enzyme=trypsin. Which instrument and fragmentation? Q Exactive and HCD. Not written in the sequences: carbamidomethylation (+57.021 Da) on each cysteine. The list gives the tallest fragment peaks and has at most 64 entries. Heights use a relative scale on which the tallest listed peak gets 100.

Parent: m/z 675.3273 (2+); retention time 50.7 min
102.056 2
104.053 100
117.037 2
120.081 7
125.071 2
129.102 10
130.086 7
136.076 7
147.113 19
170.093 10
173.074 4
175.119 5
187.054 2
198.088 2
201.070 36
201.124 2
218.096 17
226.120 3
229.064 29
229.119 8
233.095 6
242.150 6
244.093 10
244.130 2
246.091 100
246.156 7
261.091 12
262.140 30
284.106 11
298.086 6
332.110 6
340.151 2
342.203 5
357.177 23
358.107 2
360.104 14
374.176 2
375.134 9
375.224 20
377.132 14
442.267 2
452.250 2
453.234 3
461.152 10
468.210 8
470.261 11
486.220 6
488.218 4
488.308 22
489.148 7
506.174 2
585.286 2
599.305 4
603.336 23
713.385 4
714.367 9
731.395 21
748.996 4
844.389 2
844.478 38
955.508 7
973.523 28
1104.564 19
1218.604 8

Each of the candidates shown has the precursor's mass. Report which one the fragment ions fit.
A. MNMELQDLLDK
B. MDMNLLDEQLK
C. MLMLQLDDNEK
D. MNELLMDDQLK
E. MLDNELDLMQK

Candidate A: MNMELQDLLDK. Count the b and y ions that match: 13 for A, 2 for B, 2 for C, 6 for D and 2 for E.

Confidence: very strong, 99%
Peak assignments: 246.091 [b2], 104.053 [immonium M], 844.478 [y7], 262.140 [y2], 229.064 [b2-NH3], 973.523 [y8], 603.336 [y5], 357.177 [int. LQD], 488.308 [y4], 731.395 [y6], 375.224 [y3], 1104.564 [y9], 147.113 [y1], 218.096 [a2], 360.104 [b3-NH3], 377.132 [b3], 261.091 [int. ME], 470.261 [int. LQDL], 129.102 [y1-H2O], 244.093 [int. QD], 375.134 [int. NME], 714.367 [y6-NH3], 1218.604 [y10], 229.119 [int. DL], 130.086 [y1-NH3], 489.148 [b4-NH3], 955.508 [y8-H2O], 242.150 [int. LQ], 233.095 [int. ME-CO], 486.220 [int. ELQD], 342.203 [int. DLL], 713.385 [y6-H2O], 488.218 [int. NMEL], 506.174 [b4], 102.056 [immonium E], 374.176 [int. MEL], 201.124 [int. DL-CO], 244.130 [y2-H2O]